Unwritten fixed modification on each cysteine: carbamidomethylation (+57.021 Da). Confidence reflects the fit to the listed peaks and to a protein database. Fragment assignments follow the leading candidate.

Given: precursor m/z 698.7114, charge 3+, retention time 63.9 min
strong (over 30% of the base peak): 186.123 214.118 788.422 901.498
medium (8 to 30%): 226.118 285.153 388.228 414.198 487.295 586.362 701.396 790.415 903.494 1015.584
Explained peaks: 388.228 y(4), 487.295 y(5) +V, 586.362 y(6) +V, 701.396 y(7) +D, 788.422 y(8) +S, 901.498 y(9) +L, 214.118 b(2) +NV, 285.153 b(3) +A, 414.198 b(4) +E, 186.123 a(2), 226.118 internal PQ
Top candidate: NVAELAAADPQLLSDVVAAAR 90%
Theoretical neutral mass: 2093.1117 Da
Error: +0.3 ppm
Share of listed intensity explained: 90%
Measured neutral mass: 2093.112 Da

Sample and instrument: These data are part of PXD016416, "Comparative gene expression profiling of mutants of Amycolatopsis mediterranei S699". Sample organism: Amycolatopsis mediterranei S699. Proteins were subjected to digestion with trypsin. Note that the instrument was Q Exactive.